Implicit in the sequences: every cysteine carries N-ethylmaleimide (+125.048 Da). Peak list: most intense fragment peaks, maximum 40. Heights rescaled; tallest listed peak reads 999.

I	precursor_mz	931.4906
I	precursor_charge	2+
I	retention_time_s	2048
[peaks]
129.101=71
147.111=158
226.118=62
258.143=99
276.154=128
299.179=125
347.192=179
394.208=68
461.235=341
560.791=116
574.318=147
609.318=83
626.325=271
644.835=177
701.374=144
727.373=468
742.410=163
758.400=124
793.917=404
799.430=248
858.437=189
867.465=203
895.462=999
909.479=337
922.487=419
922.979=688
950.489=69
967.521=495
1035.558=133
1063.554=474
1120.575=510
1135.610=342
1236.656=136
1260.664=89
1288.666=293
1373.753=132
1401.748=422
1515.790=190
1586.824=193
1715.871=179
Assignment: RAAPTETPAPAGPALNAEK (0.99)
Modifications: none
Theoretical neutral mass: 1860.9694 Da
Mass error: -1.5 ppm
Explained intensity: 97%
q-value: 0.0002
Protein: Proteophosphoglycan ppg4 (FGENESH: predicted gene_7.2, A0A0K3CKM2)
Organism: Rhodotorula toruloides
Neutral mass: 1860.967 Da
Residues the ladder does not order: R1-A3, P4-E6, P8-A9, P10-A11
Annotation:
| m/z | ion |
|---|---|
| 895.462 | b9 |
| 922.979 | prec-NH3²⁺ |
| 1120.575 | b12 |
| 967.521 | y10 |
| 1063.554 | b11 |
| 727.373 | b7 |
| 1401.748 | b15 |
| 922.487 | prec-H2O²⁺ |
| 793.917 | b17²⁺ |
| 1135.610 | y12 |
| 461.235 | y4 |
| 1288.666 | b14 |
| 626.325 | b6 |
| 799.430 | y8 |
| 867.465 | a9 |
| 1586.824 | b17 |
| 1515.790 | b16 |
| 858.437 | b18²⁺ |
| 1715.871 | b18 |
| 347.192 | y3 |
| 644.835 | b14²⁺ |
| 742.410 | y7 |
| 147.111 | y1 |
| 574.318 | y5 |
| 701.374 | b15²⁺ |
| 1236.656 | y13 |
| 1035.558 | a11 |
| 1373.753 | a15 |
| 276.154 | y2 |
| 299.179 | b3 |
| 758.400 | b16²⁺ |
| 560.791 | b12²⁺ |
| 258.143 | y2-H2O |
| 1260.664 | a14 |
| 609.318 | b13²⁺ |
| 129.101 | y1-H2O |
| 950.489 | y10-NH3 |
| 394.208 | int PAPAG |
| 226.118 | int PAG |

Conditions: Species listed for the study: Yarrowia lipolytica and Rhodotorula toruloides. Experimental condition: strain: IFO0880; material: cells; method: label-free data-dependent acquisition, Orbitrap Fusion Lumos. For digestion, trypsin was used. Fragmented using HCD.